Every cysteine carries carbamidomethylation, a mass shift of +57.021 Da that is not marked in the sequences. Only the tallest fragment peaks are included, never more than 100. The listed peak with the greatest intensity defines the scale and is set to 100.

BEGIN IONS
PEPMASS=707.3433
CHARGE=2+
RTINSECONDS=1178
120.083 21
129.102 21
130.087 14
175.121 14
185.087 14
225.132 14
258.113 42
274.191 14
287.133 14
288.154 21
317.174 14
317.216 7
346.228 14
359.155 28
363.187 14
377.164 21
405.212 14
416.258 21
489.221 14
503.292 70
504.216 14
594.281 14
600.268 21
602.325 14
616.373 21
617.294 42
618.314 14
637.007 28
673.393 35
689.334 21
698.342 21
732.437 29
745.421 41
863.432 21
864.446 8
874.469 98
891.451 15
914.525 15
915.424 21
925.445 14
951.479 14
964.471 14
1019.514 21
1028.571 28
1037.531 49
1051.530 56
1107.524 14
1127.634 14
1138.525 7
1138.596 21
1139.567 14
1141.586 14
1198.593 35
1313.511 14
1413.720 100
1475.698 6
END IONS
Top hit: SSTTYEEISAAVR (near certain, 99%)
Modified residues: none; Mass error: -4.4 ppm; Cleavages seen: 9 of 12; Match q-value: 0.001; Measured neutral mass: 1412.672 Da; Stretches of unproven order: S1-T3
Fragment matches: 175.121 -> y1, 274.191 -> y2, 416.258 -> y4, 503.292 -> y5, 616.373 -> y6, 745.421 -> y7, 874.469 -> y8, 1037.531 -> y9, 1138.596 -> y10, 377.164 -> b4, 1019.514 -> y9-H2O, 258.113 -> b3-H2O, 359.155 -> b4-H2O, 698.342 -> precursor-H2O(2+)

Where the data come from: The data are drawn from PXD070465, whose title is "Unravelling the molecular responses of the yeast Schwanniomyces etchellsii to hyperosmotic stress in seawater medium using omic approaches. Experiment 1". Sample details: organism: Schwanniomyces etchellsii; strain: CECT 11406; material: yeast cells. The digest was prepared with trypsin. The mass spectrometer used for acquisition was TripleTOF 6600+.